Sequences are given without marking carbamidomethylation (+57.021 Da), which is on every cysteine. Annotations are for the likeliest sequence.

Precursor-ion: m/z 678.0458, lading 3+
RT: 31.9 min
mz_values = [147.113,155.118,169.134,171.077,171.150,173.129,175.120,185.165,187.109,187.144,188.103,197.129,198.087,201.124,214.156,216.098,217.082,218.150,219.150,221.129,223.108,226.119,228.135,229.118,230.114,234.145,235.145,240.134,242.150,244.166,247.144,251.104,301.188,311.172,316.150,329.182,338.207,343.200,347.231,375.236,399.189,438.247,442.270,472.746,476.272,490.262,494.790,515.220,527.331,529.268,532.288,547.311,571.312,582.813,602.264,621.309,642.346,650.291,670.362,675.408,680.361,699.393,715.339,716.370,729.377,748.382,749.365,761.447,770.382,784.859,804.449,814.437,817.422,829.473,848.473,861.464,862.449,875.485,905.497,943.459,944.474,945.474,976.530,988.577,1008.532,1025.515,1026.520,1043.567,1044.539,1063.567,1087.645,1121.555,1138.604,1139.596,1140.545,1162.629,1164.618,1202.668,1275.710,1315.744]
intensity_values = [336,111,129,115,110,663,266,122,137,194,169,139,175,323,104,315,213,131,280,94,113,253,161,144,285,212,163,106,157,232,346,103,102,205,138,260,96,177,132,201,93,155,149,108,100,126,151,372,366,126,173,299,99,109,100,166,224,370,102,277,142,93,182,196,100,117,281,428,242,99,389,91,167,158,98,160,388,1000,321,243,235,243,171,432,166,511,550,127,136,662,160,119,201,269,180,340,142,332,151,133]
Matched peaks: 173.129: a2, 175.120: y1, 201.124: b2, 399.189: b4-18, 527.331: y5, 532.288: y11^2, 761.447: y7, 848.473: y8, 905.497: y9, 976.530: y10, 1063.567: y11, 1162.629: y12, 1275.710: y13
Sequence: SISEVQLLVSAGSPHPAIAR
P(correct): 0.99
PTMs: none; Elemental formula: C89H150N26O28; Monoisotopic mass: 2031.1113 Da; Precursor mass error: +2.1 ppm; Explained intensity: 19%; Cleavages seen: 10 of 19; Residues the ladder does not order: S1-I2, S3-L7, P14-H15, P16-A19

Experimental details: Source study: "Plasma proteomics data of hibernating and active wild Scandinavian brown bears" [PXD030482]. Organism(s): Ursus arctos arctos. Proteins were cut into peptides with trypsin. Fragmentation by HCD; spectra measured on Q Exactive HF.